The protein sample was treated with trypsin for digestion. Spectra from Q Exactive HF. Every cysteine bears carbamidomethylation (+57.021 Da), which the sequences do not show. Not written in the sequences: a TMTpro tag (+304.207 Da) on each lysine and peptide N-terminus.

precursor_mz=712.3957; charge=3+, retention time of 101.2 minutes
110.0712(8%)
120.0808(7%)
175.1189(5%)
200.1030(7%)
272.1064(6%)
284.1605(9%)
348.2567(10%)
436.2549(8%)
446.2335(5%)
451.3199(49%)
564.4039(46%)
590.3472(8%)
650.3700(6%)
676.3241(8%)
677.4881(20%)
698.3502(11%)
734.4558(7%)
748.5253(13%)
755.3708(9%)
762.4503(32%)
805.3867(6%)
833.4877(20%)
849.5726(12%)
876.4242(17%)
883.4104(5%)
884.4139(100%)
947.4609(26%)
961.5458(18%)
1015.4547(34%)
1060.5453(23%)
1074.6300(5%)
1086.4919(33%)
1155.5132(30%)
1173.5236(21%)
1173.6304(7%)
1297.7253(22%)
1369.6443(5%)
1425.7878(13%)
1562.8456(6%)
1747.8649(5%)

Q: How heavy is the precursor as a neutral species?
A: Using (m/z − 1.00728) × 3, the mass is 2134.165 Da.

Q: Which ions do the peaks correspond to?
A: 884.4139: b(5), 451.3199: y(1), 564.4039: y(2), 1015.4547: b(6), 1086.4919: b(7), 1155.5132: b(8)-H2O, 1173.5236: b(8), 677.4881: y(3), 748.5253: y(4), 849.5726: y(5), 698.3502: b(3), 755.3708: b(4), 436.2549: b(1), 120.0808: imm(F), 1369.6443: b(10)-H2O

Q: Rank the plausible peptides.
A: MFDGEMASLTAILK
Estimated confidence: 99%

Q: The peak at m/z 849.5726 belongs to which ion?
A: The m/z 849.5726 peak is y(5), meaning the last 5 residues (TAILK), charge 1+.